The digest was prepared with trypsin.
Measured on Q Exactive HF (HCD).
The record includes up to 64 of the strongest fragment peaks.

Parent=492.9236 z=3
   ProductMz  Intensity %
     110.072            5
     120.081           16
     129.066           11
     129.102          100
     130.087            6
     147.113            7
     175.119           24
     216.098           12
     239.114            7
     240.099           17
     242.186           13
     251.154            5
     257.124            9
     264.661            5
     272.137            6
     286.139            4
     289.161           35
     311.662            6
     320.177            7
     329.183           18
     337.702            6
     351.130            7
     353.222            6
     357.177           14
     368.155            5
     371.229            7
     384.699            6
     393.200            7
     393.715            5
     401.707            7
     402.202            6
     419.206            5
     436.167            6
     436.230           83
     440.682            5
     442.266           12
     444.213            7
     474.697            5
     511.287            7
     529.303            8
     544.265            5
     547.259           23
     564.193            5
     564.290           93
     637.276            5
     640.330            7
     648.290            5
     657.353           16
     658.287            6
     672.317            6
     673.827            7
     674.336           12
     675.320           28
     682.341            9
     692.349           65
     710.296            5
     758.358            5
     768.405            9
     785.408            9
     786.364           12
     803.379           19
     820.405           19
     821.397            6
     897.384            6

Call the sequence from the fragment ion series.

With m/z 492.9236 and charge 3+, the precursor has a neutral mass of 1475.749 Da.

Start at 19.018 (water plus a proton) and follow the y series from the C-terminus:
y1 175.119: +156.101 = R
y2 289.161: +114.042 = N
y3 436.230: +147.069 = F
y4 564.290: +128.060 = Q
y5 692.349: +128.059 = Q
y6 820.405: +128.056 = Q
The gap from the last y ion to the whole peptide (MH+) is 656.35, which corresponds to unidentified residues

The b-ion series, read from the N-terminus, with a start of 1.007 (one proton):
b2 242.186: +241.179 = possibly K + L/I
b3 371.229: +129.043 = E
b4 442.266: +71.037 = A
b5 529.303: +87.037 = S
b6 657.353: +128.050 = Q
b7 785.408: +128.055 = Q

These steps get as far as (241.179 Da)EASQQQQFNR, leaving the gaps open.

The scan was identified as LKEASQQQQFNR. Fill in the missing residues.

241.179 Da is LK, whose residues add up to 241.179.
Whole peptide: calculated 1475.748 Da, measured 1475.749.

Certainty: 99%
Ions assigned: 175.119: y1+ +R, 289.161: y2+ +N, 436.230: y3+ +F, 564.290: y4+ +Q, 692.349: y5+ +Q, 820.405: y6+ +Q, 682.341: y11++, 242.186: b2+ +LK, 371.229: b3+ +E, 442.266: b4+ +A, 529.303: b5+ +S, 657.353: b6+ +Q, 329.183: b6++, 785.408: b7+ +Q, 272.137: y2-NH3+, 419.206: y3-NH3+, 547.259: y4-NH3+, 675.320: y5-NH3+, 803.379: y6-NH3+, 673.827: y11-NH3++, 353.222: b3-H2O+, 511.287: b5-H2O+, 640.330: b6-NH3+, 320.177: b6-H2O++, 384.699: b7-NH3++, 216.098: int SQ, 257.124: int QQ, 120.081: imm. F